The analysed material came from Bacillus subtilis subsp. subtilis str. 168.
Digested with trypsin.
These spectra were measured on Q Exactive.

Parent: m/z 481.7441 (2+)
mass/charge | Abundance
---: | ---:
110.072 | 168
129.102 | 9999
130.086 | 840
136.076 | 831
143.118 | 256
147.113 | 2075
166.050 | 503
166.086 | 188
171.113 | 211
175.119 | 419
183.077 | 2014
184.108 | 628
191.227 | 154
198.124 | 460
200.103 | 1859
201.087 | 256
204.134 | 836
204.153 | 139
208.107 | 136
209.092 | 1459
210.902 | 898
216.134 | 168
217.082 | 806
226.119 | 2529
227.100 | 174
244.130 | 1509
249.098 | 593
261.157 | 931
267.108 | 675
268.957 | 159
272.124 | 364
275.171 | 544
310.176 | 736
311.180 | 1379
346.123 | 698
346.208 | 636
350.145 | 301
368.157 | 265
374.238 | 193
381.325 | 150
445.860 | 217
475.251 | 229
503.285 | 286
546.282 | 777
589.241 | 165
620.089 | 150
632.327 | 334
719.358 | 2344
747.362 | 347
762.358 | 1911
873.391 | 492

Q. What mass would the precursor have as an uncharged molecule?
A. Mass (neutral) 961.474 Da, computed as (m/z − 1.00728) × 2.

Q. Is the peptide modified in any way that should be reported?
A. No, nothing to report.

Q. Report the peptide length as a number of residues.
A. 8 residues.

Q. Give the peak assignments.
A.
- 129.102: y1-H2O
- 130.086: y1-NH3
- 147.113: y1
- 216.134: a2
- 226.119: b2-H2O
- 227.100: b2-NH3
- 244.130: b2
- 261.157: y2
- 346.123: int(SEE)
- 374.238: y3
- 503.285: y4
- 589.241: b5
- 632.327: y5
- 719.358: y6

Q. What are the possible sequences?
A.
  DKSEELNK (near certain)